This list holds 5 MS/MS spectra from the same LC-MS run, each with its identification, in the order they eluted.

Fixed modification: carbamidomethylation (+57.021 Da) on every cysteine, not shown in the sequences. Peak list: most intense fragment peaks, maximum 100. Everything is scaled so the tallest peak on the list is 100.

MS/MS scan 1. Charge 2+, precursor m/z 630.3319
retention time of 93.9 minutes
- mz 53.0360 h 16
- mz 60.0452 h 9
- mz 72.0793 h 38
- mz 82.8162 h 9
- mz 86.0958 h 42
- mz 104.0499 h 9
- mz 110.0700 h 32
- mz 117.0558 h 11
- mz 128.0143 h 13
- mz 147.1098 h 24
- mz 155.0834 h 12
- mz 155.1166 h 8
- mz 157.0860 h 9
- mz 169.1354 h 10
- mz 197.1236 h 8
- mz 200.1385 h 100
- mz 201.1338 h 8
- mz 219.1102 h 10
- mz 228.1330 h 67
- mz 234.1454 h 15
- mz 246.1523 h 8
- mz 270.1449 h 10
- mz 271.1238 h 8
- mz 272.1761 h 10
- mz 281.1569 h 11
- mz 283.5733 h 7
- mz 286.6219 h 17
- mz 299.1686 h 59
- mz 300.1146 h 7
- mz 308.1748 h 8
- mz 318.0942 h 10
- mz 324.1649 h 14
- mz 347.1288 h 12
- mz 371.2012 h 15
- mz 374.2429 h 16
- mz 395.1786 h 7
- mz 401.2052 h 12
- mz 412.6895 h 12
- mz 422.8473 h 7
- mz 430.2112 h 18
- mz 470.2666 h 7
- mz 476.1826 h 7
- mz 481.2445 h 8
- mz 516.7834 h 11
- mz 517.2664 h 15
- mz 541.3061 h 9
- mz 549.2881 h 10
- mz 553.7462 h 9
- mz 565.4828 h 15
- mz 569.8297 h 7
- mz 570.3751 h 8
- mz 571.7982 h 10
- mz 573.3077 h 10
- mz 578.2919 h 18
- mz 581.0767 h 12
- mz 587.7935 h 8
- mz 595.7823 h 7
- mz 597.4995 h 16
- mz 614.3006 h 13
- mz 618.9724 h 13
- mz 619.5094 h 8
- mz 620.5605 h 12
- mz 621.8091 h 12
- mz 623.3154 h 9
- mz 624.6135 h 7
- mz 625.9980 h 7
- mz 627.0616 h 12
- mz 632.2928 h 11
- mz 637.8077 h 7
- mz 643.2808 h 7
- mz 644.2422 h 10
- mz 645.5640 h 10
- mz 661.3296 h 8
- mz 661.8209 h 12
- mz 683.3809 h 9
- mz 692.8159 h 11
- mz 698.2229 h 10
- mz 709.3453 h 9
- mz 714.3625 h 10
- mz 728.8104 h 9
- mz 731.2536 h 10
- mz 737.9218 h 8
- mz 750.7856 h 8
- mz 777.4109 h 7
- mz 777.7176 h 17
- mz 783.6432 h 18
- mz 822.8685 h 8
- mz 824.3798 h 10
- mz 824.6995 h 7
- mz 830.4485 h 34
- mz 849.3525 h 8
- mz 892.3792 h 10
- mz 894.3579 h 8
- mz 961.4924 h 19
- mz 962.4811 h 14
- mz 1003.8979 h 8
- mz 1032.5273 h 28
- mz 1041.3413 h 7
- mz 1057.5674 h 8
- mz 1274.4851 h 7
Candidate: NLAMFAAAVHSK
Reliability: confident, 99%
Could also be: none close
Theoretical neutral mass: 1258.6492 Da; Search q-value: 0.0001; Measured neutral mass: 1258.649 Da
Assignments: 60.0452 is S immonium; 72.0793 is V immonium; 86.0958 is L/I immonium; 104.0499 is M immonium; 110.0700 is H immonium; 200.1385 is a2; 228.1330 is b2; 234.1454 is y2; 281.1569 is b3-H2O; 299.1686 is b3; 324.1649 is internal-VHS; 371.2012 is y3; 430.2112 is b4; 470.2666 is y4; 481.2445 is y9 2+; 541.3061 is y5; 573.3077 is y11 2+; 621.8091 is precursor-NH3 2+; 683.3809 is y7; 830.4485 is y8; 961.4924 is y9; 1032.5273 is y10

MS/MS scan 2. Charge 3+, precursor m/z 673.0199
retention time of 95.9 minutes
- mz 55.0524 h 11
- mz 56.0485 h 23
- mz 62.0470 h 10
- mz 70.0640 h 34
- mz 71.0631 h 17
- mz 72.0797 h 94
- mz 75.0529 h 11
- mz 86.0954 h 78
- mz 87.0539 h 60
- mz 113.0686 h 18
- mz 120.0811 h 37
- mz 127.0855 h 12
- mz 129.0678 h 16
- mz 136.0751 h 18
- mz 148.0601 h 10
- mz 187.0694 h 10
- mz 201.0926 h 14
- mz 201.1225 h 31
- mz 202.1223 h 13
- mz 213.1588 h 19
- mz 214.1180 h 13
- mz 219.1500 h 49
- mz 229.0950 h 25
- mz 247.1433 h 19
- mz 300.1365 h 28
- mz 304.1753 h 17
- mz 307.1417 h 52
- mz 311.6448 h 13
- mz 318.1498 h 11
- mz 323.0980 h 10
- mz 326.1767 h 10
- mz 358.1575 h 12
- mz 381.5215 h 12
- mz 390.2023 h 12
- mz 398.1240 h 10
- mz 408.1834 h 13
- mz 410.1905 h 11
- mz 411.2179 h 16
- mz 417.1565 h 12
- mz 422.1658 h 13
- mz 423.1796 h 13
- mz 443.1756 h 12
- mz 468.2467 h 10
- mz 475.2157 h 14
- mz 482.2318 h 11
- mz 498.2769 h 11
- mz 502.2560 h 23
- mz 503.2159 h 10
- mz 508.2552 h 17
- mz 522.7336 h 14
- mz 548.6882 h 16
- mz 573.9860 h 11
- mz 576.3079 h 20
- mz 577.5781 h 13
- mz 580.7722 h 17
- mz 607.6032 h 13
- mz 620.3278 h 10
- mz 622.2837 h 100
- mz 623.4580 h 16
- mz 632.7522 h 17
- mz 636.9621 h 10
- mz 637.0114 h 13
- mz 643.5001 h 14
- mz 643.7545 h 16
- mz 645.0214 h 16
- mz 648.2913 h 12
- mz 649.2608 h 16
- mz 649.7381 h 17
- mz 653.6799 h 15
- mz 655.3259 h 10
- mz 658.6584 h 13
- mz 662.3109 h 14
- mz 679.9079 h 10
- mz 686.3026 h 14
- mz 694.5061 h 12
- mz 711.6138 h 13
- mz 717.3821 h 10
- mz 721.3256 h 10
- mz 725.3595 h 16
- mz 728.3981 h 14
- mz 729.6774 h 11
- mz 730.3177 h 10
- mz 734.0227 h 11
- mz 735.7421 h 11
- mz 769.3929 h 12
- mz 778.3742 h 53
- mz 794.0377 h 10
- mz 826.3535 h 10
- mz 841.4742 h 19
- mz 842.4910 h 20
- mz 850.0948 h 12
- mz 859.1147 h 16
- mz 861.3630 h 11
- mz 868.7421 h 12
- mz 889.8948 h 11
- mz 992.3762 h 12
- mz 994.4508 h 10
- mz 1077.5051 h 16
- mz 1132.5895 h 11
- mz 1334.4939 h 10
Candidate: VFGPIDVLVNNAGVTVDCK
Reliability: confident, 99%
Could also be: none close
Theoretical neutral mass: 2016.0350 Da; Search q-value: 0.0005; Measured neutral mass: 2016.038 Da
Assignments: 70.0640 is P immonium; 72.0797 is V immonium; 86.0954 is L/I immonium; 87.0539 is N immonium; 120.0811 is F immonium; 219.1500 is a2; 247.1433 is b2; 307.1417 is y2; 311.6448 is y5 2+; 422.1658 is y3; 482.2318 is y9 2+; 622.2837 is y5; 728.3981 is b7; 778.3742 is y7; 841.4742 is b8; 1077.5051 is y10

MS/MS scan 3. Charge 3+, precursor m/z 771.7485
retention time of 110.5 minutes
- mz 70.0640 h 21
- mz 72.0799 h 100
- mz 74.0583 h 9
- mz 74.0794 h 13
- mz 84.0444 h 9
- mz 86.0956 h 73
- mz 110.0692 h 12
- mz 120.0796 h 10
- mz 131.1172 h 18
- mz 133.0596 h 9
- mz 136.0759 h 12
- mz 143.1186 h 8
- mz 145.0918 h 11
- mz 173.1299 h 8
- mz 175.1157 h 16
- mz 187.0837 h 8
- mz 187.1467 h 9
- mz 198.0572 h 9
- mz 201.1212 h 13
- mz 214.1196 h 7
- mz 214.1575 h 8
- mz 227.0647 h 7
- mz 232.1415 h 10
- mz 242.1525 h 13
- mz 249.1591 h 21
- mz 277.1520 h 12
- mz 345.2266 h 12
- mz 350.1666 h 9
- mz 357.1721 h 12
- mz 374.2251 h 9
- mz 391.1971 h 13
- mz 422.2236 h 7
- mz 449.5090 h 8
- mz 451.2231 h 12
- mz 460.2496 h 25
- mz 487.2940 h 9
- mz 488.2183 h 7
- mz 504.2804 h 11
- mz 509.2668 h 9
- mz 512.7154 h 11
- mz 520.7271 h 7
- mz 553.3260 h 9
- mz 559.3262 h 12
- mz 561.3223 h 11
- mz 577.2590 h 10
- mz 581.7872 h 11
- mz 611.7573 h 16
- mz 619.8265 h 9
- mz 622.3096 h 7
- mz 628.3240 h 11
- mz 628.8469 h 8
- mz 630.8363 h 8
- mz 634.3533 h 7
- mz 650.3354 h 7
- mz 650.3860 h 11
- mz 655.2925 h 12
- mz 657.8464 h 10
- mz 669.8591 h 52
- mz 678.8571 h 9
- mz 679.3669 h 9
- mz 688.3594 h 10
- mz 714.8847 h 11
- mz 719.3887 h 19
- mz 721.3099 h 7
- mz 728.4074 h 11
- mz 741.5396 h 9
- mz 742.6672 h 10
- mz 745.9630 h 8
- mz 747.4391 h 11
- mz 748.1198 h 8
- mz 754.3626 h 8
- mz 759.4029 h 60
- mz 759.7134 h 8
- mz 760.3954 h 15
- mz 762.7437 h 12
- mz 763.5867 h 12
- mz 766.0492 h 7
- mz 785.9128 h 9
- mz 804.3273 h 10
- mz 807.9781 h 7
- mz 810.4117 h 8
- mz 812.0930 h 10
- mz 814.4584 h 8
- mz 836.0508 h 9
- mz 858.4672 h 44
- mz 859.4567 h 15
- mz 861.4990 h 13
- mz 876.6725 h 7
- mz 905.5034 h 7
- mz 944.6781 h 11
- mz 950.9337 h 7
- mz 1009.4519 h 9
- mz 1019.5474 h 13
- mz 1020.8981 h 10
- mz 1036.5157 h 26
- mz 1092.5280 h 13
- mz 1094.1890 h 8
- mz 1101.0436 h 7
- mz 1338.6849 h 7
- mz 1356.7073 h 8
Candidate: IYNLLSTHIAETVVAEVDGIR
Reliability: fairly confident, 90%
Could also be: none close
Theoretical neutral mass: 2312.2376 Da; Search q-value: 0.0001; Measured neutral mass: 2312.224 Da
Assignments: 72.0799 is V immonium; 84.0444 is E-H2O immonium; 86.0956 is L/I immonium; 110.0692 is H immonium; 136.0759 is Y immonium; 173.1299 is internal-LS-CO; 175.1157 is y1; 201.1212 is internal-LS; 249.1591 is a2; 277.1520 is b2; 345.2266 is y3; 391.1971 is b3; 460.2496 is y4; 504.2804 is b4; 559.3262 is y5; 619.8265 is b11-NH3 2+; 669.8591 is b12-H2O 2+; 678.8571 is b12 2+; 688.3594 is y6; 719.3887 is b13-H2O 2+; 728.4074 is b13 2+; 759.4029 is y7; 858.4672 is y8; 905.5034 is y17 2+; 1338.6849 is b12-H2O; 1356.7073 is b12

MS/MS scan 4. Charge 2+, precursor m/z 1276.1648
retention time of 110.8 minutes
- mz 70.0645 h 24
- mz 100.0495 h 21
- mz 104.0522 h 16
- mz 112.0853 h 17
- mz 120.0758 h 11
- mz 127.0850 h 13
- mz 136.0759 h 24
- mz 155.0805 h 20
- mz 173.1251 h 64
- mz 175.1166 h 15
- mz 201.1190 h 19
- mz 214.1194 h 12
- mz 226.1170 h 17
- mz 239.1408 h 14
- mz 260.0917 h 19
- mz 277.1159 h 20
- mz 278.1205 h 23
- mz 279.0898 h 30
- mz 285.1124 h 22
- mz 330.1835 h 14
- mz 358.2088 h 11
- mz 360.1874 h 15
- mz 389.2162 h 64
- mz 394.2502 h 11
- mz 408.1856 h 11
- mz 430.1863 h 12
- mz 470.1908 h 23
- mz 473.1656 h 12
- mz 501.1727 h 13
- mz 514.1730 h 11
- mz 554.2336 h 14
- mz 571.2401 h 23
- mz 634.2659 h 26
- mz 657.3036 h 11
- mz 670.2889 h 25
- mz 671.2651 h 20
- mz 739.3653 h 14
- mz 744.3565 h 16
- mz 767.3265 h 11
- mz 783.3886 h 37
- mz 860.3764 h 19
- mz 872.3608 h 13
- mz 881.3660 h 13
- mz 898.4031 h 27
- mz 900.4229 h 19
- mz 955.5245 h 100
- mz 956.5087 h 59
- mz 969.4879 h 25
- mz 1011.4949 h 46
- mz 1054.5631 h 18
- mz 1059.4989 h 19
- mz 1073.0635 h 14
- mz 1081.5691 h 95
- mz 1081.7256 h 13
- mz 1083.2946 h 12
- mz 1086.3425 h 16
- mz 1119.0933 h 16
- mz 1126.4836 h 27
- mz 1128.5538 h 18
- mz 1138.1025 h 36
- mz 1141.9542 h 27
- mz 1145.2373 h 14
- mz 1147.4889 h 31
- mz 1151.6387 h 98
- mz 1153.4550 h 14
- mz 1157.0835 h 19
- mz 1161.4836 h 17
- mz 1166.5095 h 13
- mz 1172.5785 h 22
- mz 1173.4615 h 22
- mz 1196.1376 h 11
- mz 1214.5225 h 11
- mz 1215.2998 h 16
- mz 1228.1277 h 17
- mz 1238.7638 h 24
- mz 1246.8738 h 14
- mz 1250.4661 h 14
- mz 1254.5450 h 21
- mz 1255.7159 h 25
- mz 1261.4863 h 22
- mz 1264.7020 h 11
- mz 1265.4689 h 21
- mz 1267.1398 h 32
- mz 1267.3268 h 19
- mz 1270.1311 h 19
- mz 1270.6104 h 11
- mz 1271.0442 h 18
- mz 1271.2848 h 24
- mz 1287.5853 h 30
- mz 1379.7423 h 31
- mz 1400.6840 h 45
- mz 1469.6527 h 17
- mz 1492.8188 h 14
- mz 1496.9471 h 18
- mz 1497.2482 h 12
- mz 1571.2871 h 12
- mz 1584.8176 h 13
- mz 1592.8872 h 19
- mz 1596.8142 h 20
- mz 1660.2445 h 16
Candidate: FEIPQEDTVLDIPVPGELAVVDR
Reliability: fairly confident, 90%
Could also be: none close
Theoretical neutral mass: 2550.3217 Da; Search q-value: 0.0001; Measured neutral mass: 2550.315 Da
Assignments: 70.0645 is P immonium; 112.0853 is R-NH3 immonium; 175.1166 is y1; 277.1159 is b2; 389.2162 is y3; 744.3565 is b6; 955.5245 is y9; 1054.5631 is y10; 1059.4989 is b9; 1073.0635 is y20-NH3 2+; 1081.5691 is y20 2+; 1138.1025 is y21 2+; 1151.6387 is y11; 1172.5785 is b10; 1264.7020 is y12; 1267.1398 is precursor-H2O 2+; 1287.5853 is b11; 1379.7423 is y13; 1400.6840 is b12; 1492.8188 is y14; 1596.8142 is b14

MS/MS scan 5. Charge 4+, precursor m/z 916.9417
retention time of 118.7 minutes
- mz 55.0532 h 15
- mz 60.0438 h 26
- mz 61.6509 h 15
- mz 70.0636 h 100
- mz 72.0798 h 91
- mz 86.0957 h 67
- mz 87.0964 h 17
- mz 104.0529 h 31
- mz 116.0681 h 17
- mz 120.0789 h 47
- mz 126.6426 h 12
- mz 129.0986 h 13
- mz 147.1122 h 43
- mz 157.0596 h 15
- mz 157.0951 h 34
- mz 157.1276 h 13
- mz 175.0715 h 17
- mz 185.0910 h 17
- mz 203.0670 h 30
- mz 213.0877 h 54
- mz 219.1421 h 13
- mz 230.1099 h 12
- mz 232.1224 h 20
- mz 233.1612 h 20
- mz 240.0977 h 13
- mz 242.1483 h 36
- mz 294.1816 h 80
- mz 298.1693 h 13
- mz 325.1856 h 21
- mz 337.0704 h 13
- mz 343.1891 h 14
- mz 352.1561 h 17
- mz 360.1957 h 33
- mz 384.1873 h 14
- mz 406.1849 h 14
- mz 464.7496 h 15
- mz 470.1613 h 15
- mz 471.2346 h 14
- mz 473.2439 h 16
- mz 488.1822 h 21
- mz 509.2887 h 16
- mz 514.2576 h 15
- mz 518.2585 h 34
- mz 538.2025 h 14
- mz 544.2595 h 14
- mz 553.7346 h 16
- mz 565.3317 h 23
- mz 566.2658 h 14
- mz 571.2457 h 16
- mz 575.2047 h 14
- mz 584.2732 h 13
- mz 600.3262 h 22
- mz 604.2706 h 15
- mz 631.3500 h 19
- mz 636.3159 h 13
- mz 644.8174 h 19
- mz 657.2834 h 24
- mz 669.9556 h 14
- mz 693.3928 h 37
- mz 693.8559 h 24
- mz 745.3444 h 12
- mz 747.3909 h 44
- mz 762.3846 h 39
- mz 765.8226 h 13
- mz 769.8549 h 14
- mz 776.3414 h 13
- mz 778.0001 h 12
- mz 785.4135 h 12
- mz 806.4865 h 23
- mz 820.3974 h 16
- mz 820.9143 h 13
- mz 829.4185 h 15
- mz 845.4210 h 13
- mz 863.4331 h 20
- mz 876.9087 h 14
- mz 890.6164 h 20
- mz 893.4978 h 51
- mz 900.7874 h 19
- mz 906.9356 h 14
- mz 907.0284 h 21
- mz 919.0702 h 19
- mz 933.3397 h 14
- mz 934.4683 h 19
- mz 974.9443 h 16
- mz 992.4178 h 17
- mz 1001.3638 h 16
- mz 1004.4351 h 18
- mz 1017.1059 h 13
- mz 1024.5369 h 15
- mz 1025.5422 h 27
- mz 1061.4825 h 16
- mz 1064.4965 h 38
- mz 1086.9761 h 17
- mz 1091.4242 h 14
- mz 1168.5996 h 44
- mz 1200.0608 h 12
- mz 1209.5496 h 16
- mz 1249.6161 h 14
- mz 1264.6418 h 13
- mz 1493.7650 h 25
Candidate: LFEQLMTAGTGVSDSPSMGDFPDLGSMSLQTAVFK
Reliability: confident, 99%
Could also be: none close
Theoretical neutral mass: 3663.7147 Da; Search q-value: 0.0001; Measured neutral mass: 3663.738 Da
Assignments: 60.0438 is S immonium; 70.0636 is P immonium; 72.0798 is V immonium; 86.0957 is L/I immonium; 104.0529 is M immonium; 120.0789 is F immonium; 147.1122 is y1; 157.0951 is internal-GV; 175.0715 is internal-SD-CO; 185.0910 is internal-SP; 203.0670 is internal-SD; 213.0877 is internal-PD; 233.1612 is a2; 242.1483 is internal-QL; 294.1816 is y2; 488.1822 is internal-PSMGD; 518.2585 is b4; 565.3317 is y5; 631.3500 is b5; 693.3928 is y6; 745.3444 is b6-NH3; 747.3909 is y14 2+; 762.3846 is b6; 806.4865 is y7; 820.9143 is y15 2+; 845.4210 is b7-H2O; 863.4331 is b7; 893.4978 is y8; 906.9356 is y17 2+; 934.4683 is b8; 1024.5369 is y9; 1064.4965 is y20 2+; 1168.5996 is y11; 1200.0608 is y23-H2O 2+; 1264.6418 is y12-NH3; 1493.7650 is y14

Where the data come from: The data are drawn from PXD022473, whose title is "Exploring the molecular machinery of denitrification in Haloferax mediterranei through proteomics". Biological source: Haloferax mediterranei ATCC 33500. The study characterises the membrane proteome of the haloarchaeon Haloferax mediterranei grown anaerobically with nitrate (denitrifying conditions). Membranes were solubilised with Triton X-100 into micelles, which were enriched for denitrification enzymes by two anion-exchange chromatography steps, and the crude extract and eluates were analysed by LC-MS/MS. Conditions of this sample: strain: R-4 (ATCC 33500); material: membrane fraction (detergent micelles); genotype: wild type; treatment: anaerobic with 50 mM nitrate (denitrifying); time: 6 days anaerobic incubation; medium: 20% salt water with 0.5% yeast extract; extract: Triton X-100 solubilised membrane proteins; method: reversed-phase peptide LC, positive ESI QTOF, Auto MS/MS. The protease here was trypsin. The spectra were recorded with CID fragmentation.